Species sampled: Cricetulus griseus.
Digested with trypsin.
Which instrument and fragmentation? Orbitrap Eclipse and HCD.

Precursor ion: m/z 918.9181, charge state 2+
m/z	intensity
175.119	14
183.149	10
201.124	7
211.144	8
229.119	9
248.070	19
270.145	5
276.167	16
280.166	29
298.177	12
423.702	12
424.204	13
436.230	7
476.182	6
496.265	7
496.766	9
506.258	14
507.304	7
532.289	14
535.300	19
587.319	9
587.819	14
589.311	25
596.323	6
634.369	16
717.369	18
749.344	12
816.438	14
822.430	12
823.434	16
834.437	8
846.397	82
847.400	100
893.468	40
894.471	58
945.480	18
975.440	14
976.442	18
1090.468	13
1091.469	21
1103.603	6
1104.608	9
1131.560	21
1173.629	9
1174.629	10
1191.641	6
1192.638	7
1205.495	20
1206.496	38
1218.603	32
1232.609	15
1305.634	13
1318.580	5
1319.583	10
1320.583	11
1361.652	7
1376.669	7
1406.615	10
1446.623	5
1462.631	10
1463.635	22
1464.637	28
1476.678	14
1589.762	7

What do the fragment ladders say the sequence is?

The uncharged mass of the precursor at m/z 918.9181 (2+) is 1835.822 Da.

y ladder from the C-terminus, baseline water + proton = 19.018:
y1 175.119: +156.101 = R
y ion 532.289: +357.170 = a gap of unknown composition
y ion 589.311: +57.022 = G
y ion 717.369: +128.058 = Q
y ion 816.438: +99.069 = V
y ion 945.480: +129.042 = E
y ion 1131.560: +186.080 = W
y ion 1232.609: +101.049 = T
y ion 1361.652: +129.043 = E
y ion 1476.678: +115.026 = D
y ion 1589.762: +113.084 = L/I
Mass difference, last y ion to MH+: 247.07 = a gap that fits C(+57.02) + S (order open)

The b ions, taken from the N-terminus, build up from a proton (1.007):
b2 248.070: +247.063 = a gap that fits C(+57.02) + S (order open)
b4 476.182: +228.112 = a gap that fits D + L/I, or E + V, or M + P (order open)

Putting the steps together: [247.063 Da]LDETWEVQG[357.170 Da]R. This is not a full sequence. Any L could be I.

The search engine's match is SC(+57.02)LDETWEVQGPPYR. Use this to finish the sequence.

247.063 = SC(+57.02) (calculated 247.063)
357.170 = PPY (calculated 357.169)
Its calculated mass is 1835.815 Da, and the precursor gives 1835.822.

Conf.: 0.99
Fragment ions:
y1: 175.119
b2: 248.070
b4: 476.182
y4: 532.289
y5: 589.311
y6: 717.369
y7: 816.438
y8: 945.480
y9: 1131.560
y10: 1232.609
y11: 1361.652
y12: 1476.678
y13: 1589.762
Looks chimeric with: LGQHVVGMAPLSVGSLDDEPGGETETR/3 at m/z 917.78, with y2 276.167, b4 436.230, y4 506.258, b5 535.300, b6 634.369, y7 749.344, b8 822.430, y8 846.397, b9 893.468, y9 975.440, y10 1090.468, b11 1103.603, y11 1205.495, y12 1318.580, y14 1462.631